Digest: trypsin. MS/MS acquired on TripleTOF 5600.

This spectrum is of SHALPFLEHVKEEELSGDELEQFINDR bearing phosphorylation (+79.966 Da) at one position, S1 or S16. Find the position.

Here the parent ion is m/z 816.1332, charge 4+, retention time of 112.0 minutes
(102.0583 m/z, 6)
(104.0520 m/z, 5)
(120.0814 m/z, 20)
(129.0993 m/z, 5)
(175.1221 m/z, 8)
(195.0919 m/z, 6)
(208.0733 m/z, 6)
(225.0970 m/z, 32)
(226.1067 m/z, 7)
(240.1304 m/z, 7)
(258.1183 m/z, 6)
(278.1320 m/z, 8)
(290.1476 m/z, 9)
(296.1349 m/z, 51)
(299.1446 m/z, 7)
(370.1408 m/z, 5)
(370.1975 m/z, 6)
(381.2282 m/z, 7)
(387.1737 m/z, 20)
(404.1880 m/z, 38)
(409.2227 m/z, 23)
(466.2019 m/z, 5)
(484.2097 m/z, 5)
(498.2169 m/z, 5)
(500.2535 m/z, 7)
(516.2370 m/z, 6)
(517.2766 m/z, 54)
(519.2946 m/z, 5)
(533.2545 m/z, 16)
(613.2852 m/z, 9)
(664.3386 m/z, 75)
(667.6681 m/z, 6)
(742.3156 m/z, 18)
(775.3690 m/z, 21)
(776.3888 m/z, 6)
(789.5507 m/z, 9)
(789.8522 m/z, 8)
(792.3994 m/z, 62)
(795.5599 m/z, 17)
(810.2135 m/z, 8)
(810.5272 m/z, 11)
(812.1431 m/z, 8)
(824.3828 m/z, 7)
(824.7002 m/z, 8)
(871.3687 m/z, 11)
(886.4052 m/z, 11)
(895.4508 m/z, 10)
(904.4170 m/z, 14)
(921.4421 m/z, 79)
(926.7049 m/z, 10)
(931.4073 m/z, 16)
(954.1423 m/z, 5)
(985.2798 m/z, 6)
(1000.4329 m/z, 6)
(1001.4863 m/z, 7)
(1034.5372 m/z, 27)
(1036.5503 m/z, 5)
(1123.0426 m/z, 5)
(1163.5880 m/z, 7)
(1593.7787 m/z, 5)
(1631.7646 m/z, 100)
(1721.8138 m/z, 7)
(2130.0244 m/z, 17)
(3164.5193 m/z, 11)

Ion(s) b2 at 225.0970, b3 at 296.1349 and b4 at 409.2227: match for S16, no match for S1. The modified residue is S16: SHALPFLEHVKEEELS(ph)GDELEQFINDR.

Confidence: 0.99
Assigned peaks: F immonium (120.0814), y1 (175.1221), b2 (225.0970), y2 (290.1476), b3 (296.1349), y3 (404.1880), b4 (409.2227), y4-17 (500.2535), y4 (517.2766), y5 (664.3386), y6-17 (775.3690), y6 (792.3994), b8 (895.4508), y7-17 (904.4170), y7 (921.4421), y8 (1034.5372), y9 (1163.5880), b19-98 (2130.0244)